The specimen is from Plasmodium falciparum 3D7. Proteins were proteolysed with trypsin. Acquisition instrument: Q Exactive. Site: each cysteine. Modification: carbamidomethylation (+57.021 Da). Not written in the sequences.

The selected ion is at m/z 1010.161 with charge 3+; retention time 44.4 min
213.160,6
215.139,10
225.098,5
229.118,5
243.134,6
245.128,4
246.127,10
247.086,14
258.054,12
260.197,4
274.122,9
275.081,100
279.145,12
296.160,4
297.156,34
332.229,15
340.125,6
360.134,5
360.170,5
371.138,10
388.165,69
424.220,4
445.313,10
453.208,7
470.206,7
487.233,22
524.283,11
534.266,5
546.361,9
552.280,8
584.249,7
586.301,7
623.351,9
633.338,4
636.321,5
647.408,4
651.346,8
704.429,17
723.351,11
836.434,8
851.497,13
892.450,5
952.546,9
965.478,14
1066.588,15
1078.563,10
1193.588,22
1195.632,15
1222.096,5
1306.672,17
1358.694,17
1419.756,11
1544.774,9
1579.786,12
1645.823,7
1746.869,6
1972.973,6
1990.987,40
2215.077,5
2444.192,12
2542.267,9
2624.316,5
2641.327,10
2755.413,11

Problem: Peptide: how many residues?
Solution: Length: 26 residues.

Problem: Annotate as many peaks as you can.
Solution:
275.081 → b2
388.165 → b3
1990.987 → y17
487.233 → b4
1358.694 → y12
704.429 → y7
1066.588 → y10
332.229 → y3
1195.632 → y11
247.086 → a2
851.497 → y8
258.054 → b2-NH3
215.139 → int(TL)
445.313 → y4
246.127 → int(CI-CO)
2641.327 → y23
371.138 → b3-NH3
274.122 → int(CI)
1544.774 → y13
952.546 → y9
546.361 → y5
2542.267 → y22
1645.823 → y14
470.206 → b4-NH3
453.208 → int(IDSH)
586.301 → b5
1972.973 → y17-H2O
213.160 → int(IV)
1746.869 → y15
340.125 → int(DSH)
229.118 → int(ID)
1222.096 → y21²⁺
2624.316 → y23-NH3
360.170 → a3
225.098 → int(SH)
2215.077 → y19
647.408 → y6
245.128 → int(PF)

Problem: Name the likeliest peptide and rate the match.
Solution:
- NCIVVIDSHPFTTWYENTFGTTLGKK: probable

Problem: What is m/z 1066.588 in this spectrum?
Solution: It is y10 at m/z 1066.588: the last 10 residues (NTFGTTLGKK), charge 1+.

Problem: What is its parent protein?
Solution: 40S ribosomal protein S8 (PF3D7_1408600, Q8IM10), residues 99 to 124.

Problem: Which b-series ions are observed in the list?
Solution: b2, b3, b4 and b5.

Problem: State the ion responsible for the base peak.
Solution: m/z 275.081 is labelled b2, which refers to the first 2 residues (NC), charge 1+.